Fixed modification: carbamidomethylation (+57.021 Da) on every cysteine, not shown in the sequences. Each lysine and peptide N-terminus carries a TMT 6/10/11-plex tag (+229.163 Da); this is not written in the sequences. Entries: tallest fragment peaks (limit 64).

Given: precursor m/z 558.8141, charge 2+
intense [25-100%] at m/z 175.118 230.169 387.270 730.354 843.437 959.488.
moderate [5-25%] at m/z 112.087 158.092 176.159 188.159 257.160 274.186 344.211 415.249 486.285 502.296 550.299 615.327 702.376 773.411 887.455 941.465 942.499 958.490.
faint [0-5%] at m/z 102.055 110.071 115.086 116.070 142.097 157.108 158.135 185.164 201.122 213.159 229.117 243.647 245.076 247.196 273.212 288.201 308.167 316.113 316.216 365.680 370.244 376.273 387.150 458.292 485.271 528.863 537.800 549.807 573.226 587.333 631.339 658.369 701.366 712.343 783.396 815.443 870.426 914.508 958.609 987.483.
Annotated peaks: 175.12 (y1), 274.19 (y2), 387.27 (y3), 502.30 (y4), 631.34 (y5), 702.38 (y6), 773.41 (y7), 344.21 (b1), 415.25 (b2), 486.29 (b3), 615.33 (b4), 730.35 (b5), 843.44 (b6), 942.50 (b7), 157.11 (y1-H2O), 158.09 (y1-NH3), 257.16 (y2-NH3), 370.24 (y3-NH3), 485.27 (y4-NH3), 712.34 (b5-H2O), 316.22 (a1), 458.29 (a3), 587.33 (a4), 815.44 (a6), 914.51 (a7), 549.81 (precursor-H2O^2+), 550.30 (precursor-NH3^2+), 185.16 (int IV-CO), 201.12 (int DI-CO), 213.16 (int IV), 229.12 (int DI), 245.08 (int ED), 316.11 (int AED), 387.15 (int AAED), 102.06 (E immonium), 112.09 (R-NH3 immonium), 230.17 (tag ion)
Match: NAAEDIVR (confidence 0.99)
Mods: only the fixed ones; Precursor error: -0.1 ppm; Bonds covered: 7 of 7; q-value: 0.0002; Source protein: Endothelin-converting enzyme 1 (NEMVEDRAFT_v1g105766, A7S632); Measured neutral mass: 1115.614 Da; Order not fixed by the main ion series: none

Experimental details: The specimen is from Nematostella vectensis. Proteins were subjected to digestion with trypsin. Instrument | Q Exactive.